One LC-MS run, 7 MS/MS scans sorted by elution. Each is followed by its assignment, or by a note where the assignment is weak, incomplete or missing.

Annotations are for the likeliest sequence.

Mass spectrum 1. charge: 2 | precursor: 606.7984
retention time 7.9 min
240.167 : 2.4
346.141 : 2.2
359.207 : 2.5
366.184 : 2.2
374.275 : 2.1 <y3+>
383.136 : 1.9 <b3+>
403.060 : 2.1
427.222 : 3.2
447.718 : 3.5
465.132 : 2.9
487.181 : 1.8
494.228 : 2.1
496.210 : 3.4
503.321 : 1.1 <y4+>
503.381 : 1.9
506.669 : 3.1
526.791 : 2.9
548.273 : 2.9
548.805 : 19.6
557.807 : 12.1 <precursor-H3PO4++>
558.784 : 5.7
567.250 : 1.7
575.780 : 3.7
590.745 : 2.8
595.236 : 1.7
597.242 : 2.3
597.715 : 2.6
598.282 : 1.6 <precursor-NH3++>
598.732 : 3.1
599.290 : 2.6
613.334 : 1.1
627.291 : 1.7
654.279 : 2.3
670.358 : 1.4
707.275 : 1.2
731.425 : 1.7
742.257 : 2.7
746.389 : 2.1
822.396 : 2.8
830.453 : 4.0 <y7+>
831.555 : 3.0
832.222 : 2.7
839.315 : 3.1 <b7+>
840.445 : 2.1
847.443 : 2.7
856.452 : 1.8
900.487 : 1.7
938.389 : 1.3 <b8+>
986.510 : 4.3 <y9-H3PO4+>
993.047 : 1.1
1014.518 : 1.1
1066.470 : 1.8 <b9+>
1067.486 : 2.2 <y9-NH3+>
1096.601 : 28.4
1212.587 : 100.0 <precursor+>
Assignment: KSS[+79.9663]TPEEVKK
Estimated probability: 0.50
Other possibilities: KS[+79.9663]STPEEVKK [0.35]
These differ only in where the modification sits.

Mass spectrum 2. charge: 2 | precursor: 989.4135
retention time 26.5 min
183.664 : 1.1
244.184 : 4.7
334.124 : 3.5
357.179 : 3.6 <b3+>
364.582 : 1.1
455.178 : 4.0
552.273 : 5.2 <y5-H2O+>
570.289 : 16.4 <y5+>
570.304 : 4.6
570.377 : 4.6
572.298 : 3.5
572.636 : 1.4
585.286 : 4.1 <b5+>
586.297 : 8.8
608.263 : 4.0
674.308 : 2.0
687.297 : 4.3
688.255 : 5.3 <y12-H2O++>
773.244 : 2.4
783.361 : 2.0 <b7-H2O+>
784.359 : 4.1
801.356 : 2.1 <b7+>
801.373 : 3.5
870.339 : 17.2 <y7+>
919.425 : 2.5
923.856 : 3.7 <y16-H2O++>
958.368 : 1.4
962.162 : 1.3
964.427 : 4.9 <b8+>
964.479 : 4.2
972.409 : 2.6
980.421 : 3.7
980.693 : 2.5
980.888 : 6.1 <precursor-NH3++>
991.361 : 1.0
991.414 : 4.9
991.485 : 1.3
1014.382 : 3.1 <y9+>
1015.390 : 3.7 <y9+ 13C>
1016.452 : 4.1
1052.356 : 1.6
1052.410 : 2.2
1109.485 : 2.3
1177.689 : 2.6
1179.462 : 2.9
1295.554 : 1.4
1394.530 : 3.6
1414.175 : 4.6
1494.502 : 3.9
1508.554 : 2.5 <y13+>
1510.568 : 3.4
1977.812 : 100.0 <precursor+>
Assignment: LQDLDTDYGSGY[+79.9663]PNDPK
Estimated probability: 0.75
Other possibilities: LQDLDTDYGS[+79.9663]GYPNDPK [0.15]
These differ only in where the modification sits.

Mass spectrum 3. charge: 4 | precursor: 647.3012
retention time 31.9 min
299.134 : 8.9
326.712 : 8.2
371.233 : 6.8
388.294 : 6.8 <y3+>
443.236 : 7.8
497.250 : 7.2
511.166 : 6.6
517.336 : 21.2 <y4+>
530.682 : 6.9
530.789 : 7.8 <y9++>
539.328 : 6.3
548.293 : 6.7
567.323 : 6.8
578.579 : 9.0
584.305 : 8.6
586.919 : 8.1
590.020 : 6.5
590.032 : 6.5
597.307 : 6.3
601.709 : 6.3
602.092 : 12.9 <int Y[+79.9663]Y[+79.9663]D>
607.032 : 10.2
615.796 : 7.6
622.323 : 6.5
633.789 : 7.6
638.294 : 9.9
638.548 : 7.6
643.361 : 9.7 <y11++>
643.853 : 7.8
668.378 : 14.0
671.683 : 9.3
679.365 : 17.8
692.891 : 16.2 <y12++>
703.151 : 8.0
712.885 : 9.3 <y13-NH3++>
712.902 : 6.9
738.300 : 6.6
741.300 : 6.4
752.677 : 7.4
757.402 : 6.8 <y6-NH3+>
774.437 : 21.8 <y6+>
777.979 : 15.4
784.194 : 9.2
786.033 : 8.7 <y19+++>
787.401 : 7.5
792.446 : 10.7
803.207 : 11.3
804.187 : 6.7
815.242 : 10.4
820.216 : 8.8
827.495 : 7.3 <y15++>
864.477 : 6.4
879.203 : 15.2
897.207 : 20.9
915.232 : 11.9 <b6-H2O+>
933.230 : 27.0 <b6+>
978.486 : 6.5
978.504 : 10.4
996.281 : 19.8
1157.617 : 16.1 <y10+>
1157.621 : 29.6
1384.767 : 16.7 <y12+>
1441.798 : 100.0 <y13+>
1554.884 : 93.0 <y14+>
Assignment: ETTY[+79.9663]Y[+79.9663]DVLGVKPNATQEELKK
Estimated probability: 0.80
Other possibilities: ETT[+79.9663]Y[+79.9663]YDVLGVKPNATQEELKK [0.05]; ET[+79.9663]TY[+79.9663]YDVLGVKPNATQEELKK [0.05]
These differ only in where the modification sits.

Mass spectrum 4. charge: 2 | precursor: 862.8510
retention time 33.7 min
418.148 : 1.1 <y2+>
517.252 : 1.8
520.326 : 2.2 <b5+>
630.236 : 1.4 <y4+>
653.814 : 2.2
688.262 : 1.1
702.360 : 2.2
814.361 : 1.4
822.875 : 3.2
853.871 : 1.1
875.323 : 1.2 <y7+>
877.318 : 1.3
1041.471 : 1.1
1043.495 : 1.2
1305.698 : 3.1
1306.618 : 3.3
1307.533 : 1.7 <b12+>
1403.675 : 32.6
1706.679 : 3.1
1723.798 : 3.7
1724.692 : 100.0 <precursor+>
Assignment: HIGLVY[+79.9663]SGMGPDY[+79.9663]R
Estimated probability: 0.70
Other possibilities: HIGLVYS[+79.9663]GMGPDY[+79.9663]R [0.20]
These differ only in where the modification sits.

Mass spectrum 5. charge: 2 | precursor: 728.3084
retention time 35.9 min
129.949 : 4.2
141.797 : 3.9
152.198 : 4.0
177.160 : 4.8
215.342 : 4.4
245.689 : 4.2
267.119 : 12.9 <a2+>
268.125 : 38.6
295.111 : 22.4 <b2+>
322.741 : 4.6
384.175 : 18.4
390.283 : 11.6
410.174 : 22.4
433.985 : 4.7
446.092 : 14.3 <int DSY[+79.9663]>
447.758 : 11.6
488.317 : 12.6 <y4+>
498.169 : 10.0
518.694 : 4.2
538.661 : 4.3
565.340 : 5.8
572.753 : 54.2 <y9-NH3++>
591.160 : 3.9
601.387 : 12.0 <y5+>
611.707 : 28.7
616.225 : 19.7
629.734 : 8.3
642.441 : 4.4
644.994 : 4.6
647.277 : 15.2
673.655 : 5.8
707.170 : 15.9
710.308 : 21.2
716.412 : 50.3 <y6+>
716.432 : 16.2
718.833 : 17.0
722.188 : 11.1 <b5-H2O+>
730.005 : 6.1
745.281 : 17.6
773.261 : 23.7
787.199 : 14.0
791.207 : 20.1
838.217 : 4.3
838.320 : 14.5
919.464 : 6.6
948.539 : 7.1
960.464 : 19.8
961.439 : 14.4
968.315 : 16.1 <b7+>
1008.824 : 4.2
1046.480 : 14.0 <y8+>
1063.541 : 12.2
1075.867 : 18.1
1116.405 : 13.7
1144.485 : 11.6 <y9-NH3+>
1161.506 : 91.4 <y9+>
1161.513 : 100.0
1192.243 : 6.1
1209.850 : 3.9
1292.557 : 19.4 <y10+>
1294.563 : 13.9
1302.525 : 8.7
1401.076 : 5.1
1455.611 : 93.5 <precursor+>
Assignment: YMDSY[+79.9663]DIVLEK
Estimated probability: 0.99

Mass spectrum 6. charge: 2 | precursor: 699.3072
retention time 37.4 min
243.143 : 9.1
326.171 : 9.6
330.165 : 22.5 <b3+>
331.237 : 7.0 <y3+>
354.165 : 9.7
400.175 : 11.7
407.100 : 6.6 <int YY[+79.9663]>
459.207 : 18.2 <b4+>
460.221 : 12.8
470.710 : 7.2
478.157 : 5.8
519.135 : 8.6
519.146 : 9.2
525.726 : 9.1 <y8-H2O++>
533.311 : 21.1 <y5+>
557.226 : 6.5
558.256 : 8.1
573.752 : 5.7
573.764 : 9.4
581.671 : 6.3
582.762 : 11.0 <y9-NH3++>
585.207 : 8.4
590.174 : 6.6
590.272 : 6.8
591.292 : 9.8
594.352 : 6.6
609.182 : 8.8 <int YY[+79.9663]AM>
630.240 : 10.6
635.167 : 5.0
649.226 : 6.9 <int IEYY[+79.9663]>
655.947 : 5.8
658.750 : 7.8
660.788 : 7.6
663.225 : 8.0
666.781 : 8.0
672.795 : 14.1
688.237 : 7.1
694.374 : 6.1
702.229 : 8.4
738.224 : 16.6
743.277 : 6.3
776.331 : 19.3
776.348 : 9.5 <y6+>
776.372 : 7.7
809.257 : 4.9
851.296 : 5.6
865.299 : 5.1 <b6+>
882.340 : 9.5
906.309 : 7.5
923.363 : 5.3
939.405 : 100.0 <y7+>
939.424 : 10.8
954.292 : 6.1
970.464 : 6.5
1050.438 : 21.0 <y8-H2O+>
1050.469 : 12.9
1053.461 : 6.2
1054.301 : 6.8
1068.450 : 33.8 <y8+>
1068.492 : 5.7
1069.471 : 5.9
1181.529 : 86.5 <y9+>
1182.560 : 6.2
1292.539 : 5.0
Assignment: SEIEYY[+79.9663]AMLAK
Estimated probability: 0.80
Other possibilities: SEIEY[+79.9663]YAMLAK [0.20]
These differ only in where the modification sits.

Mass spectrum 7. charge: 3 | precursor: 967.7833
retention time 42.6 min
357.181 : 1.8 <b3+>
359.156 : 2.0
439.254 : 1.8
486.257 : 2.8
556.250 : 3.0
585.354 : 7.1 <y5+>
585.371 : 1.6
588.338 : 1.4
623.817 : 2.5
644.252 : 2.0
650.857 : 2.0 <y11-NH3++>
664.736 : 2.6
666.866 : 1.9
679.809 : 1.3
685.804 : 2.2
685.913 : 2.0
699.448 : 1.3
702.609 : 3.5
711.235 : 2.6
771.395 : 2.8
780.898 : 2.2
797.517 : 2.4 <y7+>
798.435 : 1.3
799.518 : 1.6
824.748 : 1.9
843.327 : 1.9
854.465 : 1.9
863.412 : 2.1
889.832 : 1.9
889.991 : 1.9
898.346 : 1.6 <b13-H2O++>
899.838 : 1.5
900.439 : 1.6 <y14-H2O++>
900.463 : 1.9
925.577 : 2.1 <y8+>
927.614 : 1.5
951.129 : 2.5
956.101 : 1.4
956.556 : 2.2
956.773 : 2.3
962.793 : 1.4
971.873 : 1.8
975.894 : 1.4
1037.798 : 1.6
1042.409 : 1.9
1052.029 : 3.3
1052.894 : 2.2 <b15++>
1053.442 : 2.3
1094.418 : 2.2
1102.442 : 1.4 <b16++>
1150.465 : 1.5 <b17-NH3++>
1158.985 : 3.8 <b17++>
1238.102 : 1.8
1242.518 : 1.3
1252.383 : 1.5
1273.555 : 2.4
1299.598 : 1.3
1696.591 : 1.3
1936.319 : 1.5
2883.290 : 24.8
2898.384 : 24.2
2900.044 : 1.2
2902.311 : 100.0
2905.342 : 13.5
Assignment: QDLAY[+79.9663]ERQY[+79.9663]EQQTYQVIPEVIK
Estimated probability: 0.20
Other possibilities: QDLAY[+79.9663]ERQYEQQTY[+79.9663]QVIPEVIK [0.10]; QDLAYERQY[+79.9663]EQQT[+79.9663]YQVIPEVIK [0.10]; QDLAYERQY[+79.9663]EQQTY[+79.9663]QVIPEVIK [0.10]; anything else [0.50]
These differ only in where the modification sits.

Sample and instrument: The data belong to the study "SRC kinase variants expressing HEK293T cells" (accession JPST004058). Organism: Homo sapiens. Sample conditions: strain: HEK293T; material: cell lysate; extract: TiO2 phosphopeptide enrichment. The digest was prepared with trypsin.